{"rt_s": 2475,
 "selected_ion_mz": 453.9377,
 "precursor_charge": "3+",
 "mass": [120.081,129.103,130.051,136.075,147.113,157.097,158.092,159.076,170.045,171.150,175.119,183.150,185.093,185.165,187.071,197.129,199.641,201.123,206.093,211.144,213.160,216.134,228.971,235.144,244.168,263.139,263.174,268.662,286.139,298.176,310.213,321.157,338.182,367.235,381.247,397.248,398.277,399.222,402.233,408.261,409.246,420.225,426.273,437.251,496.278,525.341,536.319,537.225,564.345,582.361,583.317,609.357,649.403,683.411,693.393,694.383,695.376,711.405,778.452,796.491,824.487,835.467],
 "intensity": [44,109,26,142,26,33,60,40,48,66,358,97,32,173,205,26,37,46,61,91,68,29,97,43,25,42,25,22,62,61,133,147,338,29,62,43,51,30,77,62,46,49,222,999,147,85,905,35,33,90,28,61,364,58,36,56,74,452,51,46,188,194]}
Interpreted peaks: 175.119 y1 +R; 338.182 y2 +Y; 437.251 y3 +V; 536.319 y4 +V; 268.662 y4²⁺; 649.403 y5 +L; 778.452 y6 +E; 835.467 y7 +G; 216.134 b2 +KS; 157.097 b3²⁺ +P; 426.273 b4 +I; 525.341 b5 +V; 263.174 b5²⁺; 582.361 b6 +G; 711.405 b7 +E; 824.487 b8 +L; 158.092 y1-NH3; 321.157 y2-NH3; 420.225 y3-NH3; 408.261 b4-H2O; 409.246 b4-NH3; 564.345 b6-H2O; 693.393 b7-H2O; 694.383 b7-NH3; 398.277 a4; 683.411 a7; 796.491 a8; 159.076 internal GE-CO; 183.150 internal PI-CO; 185.093 internal SP; 185.165 internal IV-CO; 187.071 internal GE; 211.144 internal PI; 213.160 internal IV; 235.144 internal VY-CO; 263.139 internal VY; 286.139 internal VGE; 298.176 internal SPI; 310.213 internal PIV; 367.235 internal PIVG; 399.222 internal IVGE; 496.278 internal PIVGE; 609.357 internal PIVGEL; 136.075 Imm-Y
Leading candidate: KSPIVGELVVYR
Certainty: almost certain, 99%
Explained intensity: 87%
Backbone bonds with an ion: 10 of 11
Neutral mass: 1358.791 Da

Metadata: Sample conditions: organism: Metallosphaera javensis and Candidatus Micrarchaeota ARM-1; material: whole cells; treatment: co-culture with symbiont ARM-1. Digestion enzyme: trypsin. Which instrument and fragmentation? Orbitrap Exploris 480 and HCD.